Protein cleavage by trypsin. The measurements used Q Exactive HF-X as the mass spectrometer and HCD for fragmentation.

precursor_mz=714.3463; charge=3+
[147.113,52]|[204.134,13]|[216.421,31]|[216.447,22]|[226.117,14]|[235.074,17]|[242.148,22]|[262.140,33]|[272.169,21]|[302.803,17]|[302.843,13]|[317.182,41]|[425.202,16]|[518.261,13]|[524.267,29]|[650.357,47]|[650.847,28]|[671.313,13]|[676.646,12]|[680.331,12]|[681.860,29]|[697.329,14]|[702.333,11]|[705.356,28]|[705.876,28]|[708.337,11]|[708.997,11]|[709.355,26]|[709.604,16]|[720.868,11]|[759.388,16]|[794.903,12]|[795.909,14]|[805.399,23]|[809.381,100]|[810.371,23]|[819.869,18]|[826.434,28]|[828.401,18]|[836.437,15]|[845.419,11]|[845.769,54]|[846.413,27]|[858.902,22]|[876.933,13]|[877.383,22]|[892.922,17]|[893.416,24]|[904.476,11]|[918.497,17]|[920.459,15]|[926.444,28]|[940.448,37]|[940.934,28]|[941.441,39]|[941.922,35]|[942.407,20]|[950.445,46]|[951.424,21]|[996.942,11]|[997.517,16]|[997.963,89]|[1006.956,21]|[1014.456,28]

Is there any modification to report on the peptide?
No modification to report.

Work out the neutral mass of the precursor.
2140.017 Da = 3 × (m/z − 1.00728).

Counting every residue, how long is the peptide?
It contains 17 residues.

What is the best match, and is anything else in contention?
LQDEFENRTRNVDVYDK (99%)

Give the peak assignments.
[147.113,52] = y1|[204.134,13] = ?|[216.421,31] = ?|[216.447,22] = ?|[226.117,14] = ?|[235.074,17] = ?|[242.148,22] = b2|[262.140,33] = y2|[272.169,21] = ?|[302.803,17] = ?|[302.843,13] = ?|[317.182,41] = ?|[425.202,16] = y3|[518.261,13] = ?|[524.267,29] = y4|[650.357,47] = ?|[650.847,28] = ?|[671.313,13] = ?|[676.646,12] = y16+++|[680.331,12] = ?|[681.860,29] = ?|[697.329,14] = ?|[702.333,11] = b11++|[705.356,28] = ?|[705.876,28] = ?|[708.337,11] = precursor-H2O+++|[708.997,11] = ?|[709.355,26] = ?|[709.604,16] = ?|[720.868,11] = ?|[759.388,16] = ?|[794.903,12] = ?|[795.909,14] = ?|[805.399,23] = ?|[809.381,100] = b13++|[810.371,23] = ?|[819.869,18] = ?|[826.434,28] = ?|[828.401,18] = y13++|[836.437,15] = ?|[845.419,11] = ?|[845.769,54] = ?|[846.413,27] = ?|[858.902,22] = b14++|[876.933,13] = ?|[877.383,22] = ?|[892.922,17] = y14++|[893.416,24] = y14++ 13C|[904.476,11] = ?|[918.497,17] = ?|[920.459,15] = ?|[926.444,28] = ?|[940.448,37] = b15++|[940.934,28] = ?|[941.441,39] = y15-H2O++|[941.922,35] = y15-NH3++|[942.407,20] = ?|[950.445,46] = y15++|[951.424,21] = ?|[996.942,11] = ?|[997.517,16] = ?|[997.963,89] = b16++|[1006.956,21] = ?|[1014.456,28] = y16++